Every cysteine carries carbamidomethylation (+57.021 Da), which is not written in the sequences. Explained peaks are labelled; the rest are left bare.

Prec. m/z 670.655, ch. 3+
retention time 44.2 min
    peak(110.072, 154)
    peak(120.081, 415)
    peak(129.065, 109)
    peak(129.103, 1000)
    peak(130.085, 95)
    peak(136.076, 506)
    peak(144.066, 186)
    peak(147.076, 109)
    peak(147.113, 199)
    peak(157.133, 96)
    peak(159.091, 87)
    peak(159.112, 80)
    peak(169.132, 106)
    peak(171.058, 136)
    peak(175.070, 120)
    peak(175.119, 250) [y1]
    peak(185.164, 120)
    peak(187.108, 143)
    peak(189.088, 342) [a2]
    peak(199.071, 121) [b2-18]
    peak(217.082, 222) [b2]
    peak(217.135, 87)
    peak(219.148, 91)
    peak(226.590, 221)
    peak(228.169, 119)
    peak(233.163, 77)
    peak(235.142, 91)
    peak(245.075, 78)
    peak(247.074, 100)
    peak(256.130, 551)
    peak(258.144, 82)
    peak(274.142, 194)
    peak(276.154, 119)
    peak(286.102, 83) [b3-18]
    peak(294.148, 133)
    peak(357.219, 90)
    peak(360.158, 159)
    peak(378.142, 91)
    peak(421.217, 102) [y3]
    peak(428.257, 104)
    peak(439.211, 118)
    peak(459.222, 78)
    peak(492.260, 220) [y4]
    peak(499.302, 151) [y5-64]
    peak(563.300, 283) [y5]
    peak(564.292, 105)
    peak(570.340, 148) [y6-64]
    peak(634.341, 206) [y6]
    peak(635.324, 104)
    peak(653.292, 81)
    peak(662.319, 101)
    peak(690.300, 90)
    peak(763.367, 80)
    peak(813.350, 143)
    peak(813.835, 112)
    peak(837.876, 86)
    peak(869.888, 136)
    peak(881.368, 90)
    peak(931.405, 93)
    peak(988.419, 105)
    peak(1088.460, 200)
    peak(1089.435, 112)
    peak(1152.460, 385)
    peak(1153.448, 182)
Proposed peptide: DTSTEVKELDEQAAAVM(+15.99)R isolated at M+1
Confidence in the match: 60%
Runners-up: DTSTEVKELDEQ(+0.98)AAAVM(+15.99)R - 25%
The 1 Da shift has two readings: isotope or deamidation.
Observed mass: 2008.943 Da (M+1 peak)

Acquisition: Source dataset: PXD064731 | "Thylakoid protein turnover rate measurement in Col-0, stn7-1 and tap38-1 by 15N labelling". The analysed material came from Arabidopsis thaliana. Recorded for this sample: strain: Col-0; genotype: wild type; treatment: 15N metabolic labelling. The digestion used trypsin. Instrument = Orbitrap Exploris 240; fragmentation = HCD.